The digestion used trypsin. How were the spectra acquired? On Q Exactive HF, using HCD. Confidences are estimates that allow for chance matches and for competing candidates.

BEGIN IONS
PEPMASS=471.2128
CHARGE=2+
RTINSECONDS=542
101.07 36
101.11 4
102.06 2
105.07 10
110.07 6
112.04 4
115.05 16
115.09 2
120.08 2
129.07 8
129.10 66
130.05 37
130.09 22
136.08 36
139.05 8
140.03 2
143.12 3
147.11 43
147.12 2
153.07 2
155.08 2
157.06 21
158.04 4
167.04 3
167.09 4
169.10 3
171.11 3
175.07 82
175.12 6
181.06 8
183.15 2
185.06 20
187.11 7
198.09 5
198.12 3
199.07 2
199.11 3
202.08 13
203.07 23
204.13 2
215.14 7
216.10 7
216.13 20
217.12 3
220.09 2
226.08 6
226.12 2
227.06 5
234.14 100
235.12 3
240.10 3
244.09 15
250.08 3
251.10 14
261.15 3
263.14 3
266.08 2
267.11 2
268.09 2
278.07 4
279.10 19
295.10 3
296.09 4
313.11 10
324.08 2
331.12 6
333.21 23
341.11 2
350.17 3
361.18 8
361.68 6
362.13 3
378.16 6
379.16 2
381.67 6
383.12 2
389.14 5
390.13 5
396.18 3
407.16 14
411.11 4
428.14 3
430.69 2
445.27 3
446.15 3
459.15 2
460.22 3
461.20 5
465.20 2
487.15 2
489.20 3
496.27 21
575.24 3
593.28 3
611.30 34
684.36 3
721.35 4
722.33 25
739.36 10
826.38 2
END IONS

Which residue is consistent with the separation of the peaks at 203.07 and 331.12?
Delta = 128.05; match: glutamine (Q) (residue mass 128.06).

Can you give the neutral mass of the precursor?
Subtract 1.00728 from the m/z and multiply the result by 2: 940.411 Da.

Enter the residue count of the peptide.
It contains 8 residues.

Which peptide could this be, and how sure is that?
  DSQDYVSK, very strong

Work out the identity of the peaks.
| m/z | ion |
|---|---|
| 101.07 | imm(Q) |
| 101.11 | imm(K) |
| 129.10 | y1-H2O |
| 130.09 | y1-NH3 |
| 136.08 | imm(Y) |
| 147.11 | y1 |
| 169.10 | internal VS-H2O |
| 175.07 | a2 |
| 185.06 | b2-H2O |
| 187.11 | internal VS |
| 198.09 | internal SQ-H2O |
| 203.07 | b2 |
| 216.10 | internal SQ |
| 216.13 | y2-H2O |
| 217.12 | y2-NH3 |
| 234.14 | y2 |
| 244.09 | internal QD |
| 251.10 | internal DY-CO |
| 263.14 | internal YV |
| 279.10 | internal DY |
| 313.11 | b3-H2O |
| 331.12 | b3 |
| 333.21 | y3 |
| 350.17 | internal YVS |
| 361.18 | y6-H2O^2 |
| 378.16 | internal DYV |
| 407.16 | internal QDY |
| 428.14 | b4-H2O |
| 446.15 | b4 |
| 465.20 | internal DYVS |
| 496.27 | y4 |
| 611.30 | y5 |
| 721.35 | y6-H2O |
| 722.33 | y6-NH3 |
| 739.36 | y6 |
| 826.38 | y7 |

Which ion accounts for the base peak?
mz=234.14; ion=y2; description=the last 2 residues (SK), charge 1+

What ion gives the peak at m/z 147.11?
Identity of m/z 147.11: y1 - the last residue (K), charge 1+.

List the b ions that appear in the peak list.
b2, b3 and b4.

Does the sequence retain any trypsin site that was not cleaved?
Missed cleavages: none.